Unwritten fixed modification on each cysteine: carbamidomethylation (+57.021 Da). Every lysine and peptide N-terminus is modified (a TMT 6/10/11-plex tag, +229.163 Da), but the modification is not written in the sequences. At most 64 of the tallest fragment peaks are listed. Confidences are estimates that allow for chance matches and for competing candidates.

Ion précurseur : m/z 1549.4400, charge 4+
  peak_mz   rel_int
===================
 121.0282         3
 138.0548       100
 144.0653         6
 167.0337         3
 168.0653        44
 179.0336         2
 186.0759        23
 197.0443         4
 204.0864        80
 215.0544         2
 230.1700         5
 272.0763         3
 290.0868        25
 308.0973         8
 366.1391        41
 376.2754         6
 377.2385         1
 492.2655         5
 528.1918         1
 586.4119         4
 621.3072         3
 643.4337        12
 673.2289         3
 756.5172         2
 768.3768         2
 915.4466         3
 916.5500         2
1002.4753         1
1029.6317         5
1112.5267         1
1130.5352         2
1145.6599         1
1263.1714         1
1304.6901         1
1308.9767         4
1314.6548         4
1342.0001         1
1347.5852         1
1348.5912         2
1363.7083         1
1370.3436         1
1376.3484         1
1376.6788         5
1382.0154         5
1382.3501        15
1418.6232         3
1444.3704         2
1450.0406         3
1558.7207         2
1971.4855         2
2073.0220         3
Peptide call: none found
Measured neutral mass: 6193.731 Da

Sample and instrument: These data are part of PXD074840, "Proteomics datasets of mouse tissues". Sample origin: Mus musculus. The sample: strain: C57BL/6N; sex: male and female mixed in TMT set. Enzyme: trypsin. Instrument used: Orbitrap Exploris 240. Fragmentation used: HCD.